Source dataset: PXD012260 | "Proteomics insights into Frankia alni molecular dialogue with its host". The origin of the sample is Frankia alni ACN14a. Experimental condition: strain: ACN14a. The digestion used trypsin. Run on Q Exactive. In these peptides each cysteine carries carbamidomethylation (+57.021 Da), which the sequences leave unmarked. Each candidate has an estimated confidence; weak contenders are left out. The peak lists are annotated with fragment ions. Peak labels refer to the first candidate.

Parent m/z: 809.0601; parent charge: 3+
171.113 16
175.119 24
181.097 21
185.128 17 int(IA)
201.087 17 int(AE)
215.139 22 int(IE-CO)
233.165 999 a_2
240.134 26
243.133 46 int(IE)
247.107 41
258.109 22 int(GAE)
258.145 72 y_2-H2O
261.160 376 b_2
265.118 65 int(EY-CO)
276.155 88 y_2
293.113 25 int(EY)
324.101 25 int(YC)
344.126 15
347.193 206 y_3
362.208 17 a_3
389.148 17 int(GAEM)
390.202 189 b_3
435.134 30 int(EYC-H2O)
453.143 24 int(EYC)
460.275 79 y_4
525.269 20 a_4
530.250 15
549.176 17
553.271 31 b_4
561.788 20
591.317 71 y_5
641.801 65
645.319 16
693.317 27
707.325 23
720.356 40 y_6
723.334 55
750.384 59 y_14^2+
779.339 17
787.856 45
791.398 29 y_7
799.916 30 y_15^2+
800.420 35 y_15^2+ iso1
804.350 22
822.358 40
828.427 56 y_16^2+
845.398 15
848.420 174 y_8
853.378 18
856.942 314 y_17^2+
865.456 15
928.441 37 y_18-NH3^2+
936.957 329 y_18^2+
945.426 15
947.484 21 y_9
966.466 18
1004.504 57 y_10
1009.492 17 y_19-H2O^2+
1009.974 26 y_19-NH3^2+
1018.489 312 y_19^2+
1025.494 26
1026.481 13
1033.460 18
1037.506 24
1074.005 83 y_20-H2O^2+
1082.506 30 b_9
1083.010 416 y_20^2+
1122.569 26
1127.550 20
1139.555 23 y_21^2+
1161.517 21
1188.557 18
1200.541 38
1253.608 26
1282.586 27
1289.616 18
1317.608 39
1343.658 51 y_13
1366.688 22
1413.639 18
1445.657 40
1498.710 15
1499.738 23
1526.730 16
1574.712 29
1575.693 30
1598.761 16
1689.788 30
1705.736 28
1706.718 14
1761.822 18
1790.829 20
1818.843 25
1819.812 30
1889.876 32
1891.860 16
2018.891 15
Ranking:
  FIEYCGGVRPNQGVGAEMIAEK (99%)
Modified residues: only the fixed ones
Chemical formula: C105H165N29O33S2
Monoisotopic mass: 2424.1566 Da
Backbone bonds with an ion: 18 of 21
Organism: Frankia alni